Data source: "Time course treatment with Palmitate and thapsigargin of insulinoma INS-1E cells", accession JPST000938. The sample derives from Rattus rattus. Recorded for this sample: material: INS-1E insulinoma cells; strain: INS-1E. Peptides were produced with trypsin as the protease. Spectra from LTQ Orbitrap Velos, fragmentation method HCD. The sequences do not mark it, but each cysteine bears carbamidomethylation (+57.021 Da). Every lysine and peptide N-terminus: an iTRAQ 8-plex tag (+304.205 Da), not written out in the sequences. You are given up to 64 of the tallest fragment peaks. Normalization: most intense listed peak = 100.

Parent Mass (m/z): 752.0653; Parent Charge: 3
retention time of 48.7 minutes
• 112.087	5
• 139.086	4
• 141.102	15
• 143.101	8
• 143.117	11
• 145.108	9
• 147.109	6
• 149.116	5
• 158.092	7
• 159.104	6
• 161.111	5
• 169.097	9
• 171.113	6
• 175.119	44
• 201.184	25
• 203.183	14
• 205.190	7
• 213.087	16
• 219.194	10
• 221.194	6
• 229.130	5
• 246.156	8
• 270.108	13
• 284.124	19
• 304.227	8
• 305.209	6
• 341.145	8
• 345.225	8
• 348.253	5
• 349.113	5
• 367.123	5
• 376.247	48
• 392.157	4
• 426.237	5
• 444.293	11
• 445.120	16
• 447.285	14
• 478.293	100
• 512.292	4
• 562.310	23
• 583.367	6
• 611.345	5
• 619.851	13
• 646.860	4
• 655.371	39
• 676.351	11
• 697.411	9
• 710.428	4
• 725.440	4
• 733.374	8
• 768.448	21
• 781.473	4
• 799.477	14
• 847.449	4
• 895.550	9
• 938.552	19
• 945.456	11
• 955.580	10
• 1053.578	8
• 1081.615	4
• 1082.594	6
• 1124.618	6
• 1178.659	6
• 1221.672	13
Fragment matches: y1 175.119; y2 246.156; y3 345.225; y4 444.293; y9 955.580; y9^2+ 478.293; y12^2+ 619.851; y13^2+ 655.371; b1 376.247; b2 447.285; b3 562.310; b4 676.351; b5 733.374; b7 945.456; y1-NH3 158.092; y2-NH3 229.130; y5-NH3 583.367; y6-NH3 697.411; y7-NH3 768.448; y9-NH3 938.552; y10-NH3 1053.578; y11-NH3 1124.618; y12-NH3 1221.672; y12-NH3^2+ 611.345; y13-NH3^2+ 646.860; a1 348.253; AP-CO internal 141.102; GL-CO internal 143.117; AP internal 169.097; GL internal 171.113; PD internal 213.087; GPD internal 270.108; PDA internal 284.124; GPDA internal 341.145; imm R-NH3 112.087; tag ion 305.209
Likeliest peptide: AADNGPDAPADGLANRVVAR, confident, 99%
Calculated monoisotopic mass: 2253.1769 Da
Backbone bonds with an ion: 12 of 19
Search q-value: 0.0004
Neutral mass: 2253.174 Da
Residues whose order the peaks leave open: P6-D7, P9-D11, G12-R16